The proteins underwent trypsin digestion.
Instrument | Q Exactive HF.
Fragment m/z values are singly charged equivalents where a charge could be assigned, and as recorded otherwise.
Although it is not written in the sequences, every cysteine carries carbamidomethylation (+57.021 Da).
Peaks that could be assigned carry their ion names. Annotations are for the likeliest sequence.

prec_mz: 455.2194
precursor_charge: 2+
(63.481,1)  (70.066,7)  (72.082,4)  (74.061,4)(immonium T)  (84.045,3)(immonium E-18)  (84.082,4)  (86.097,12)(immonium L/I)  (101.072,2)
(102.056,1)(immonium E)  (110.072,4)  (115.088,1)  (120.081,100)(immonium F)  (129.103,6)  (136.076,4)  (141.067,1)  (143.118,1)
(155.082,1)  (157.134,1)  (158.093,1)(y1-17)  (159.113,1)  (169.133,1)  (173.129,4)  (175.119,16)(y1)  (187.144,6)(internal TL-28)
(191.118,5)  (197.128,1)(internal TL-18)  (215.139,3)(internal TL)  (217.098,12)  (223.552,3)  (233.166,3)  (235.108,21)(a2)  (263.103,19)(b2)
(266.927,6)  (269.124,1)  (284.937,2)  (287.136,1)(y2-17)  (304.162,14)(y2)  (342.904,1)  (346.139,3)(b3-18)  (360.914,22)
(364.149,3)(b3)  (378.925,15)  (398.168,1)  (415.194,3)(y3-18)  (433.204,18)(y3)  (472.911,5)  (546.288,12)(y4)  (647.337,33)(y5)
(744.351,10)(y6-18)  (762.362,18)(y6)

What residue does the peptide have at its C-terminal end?
Arginine [R].

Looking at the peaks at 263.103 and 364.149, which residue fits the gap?
For a gap of 101.046, the match is threonine (T), with residue mass 101.048.

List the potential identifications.
FDTLEER 0.90 / FTDIEER 0.05
More than one peptide fits the precursor and some of the fragments.

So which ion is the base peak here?
m/z 120.081, ion immonium F, the immonium ion of phenylalanine.

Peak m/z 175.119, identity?
Ion y1 is the peak at m/z 175.119: the last residue (R), charge 1+.

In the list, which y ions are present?
y1, y2, y3, y4, y5 and y6.